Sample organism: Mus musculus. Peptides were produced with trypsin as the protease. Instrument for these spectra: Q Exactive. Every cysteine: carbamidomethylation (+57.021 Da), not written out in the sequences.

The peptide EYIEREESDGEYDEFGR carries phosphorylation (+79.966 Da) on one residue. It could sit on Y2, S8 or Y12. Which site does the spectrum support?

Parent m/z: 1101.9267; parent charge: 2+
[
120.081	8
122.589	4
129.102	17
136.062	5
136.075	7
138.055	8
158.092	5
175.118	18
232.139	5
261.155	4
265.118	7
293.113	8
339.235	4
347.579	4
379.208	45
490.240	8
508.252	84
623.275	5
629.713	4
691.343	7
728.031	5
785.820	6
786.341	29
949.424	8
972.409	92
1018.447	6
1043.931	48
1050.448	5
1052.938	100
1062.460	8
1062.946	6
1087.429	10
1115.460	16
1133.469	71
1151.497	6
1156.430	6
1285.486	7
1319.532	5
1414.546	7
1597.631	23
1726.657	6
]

site: S8 | peptide: EYIEREES[Phospho]DGEYDEFGR. Evidence: y(6) at 786.341, y(8) at 972.409 and y(9) at 1087.429. Fits S8. Does not fit Y12. Looking at b(2) at 293.113, b(5) at 691.343 and b(7) at 949.424, the match is with S8, not with Y2.

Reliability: confident, 99%
Matched peaks: 1052.938 [precursor-H3PO4(2+)], 972.409 [y(8)], 508.252 [y(4)], 1133.469 [b(9)-H3PO4], 379.208 [y(3)], 786.341 [y(6)], 1597.631 [b(13)-H3PO4], 175.118 [y(1)], 1087.429 [y(9)], 293.113 [b(2)], 490.240 [y(4)-H2O], 949.424 [b(7)], 120.081 [immonium F], 136.075 [immonium Y], 691.343 [b(5)], 1414.546 [y(12)-H3PO4], 265.118 [a(2)], 1285.486 [y(11)-H3PO4], 1018.447 [b(8)-H3PO4], 785.820 [y(13)-H3PO4(2+)], 1726.657 [b(14)-H3PO4], 1319.532 [b(11)-H3PO4], 158.092 [y(1)-NH3], 232.139 [y(2)], 623.275 [y(5)]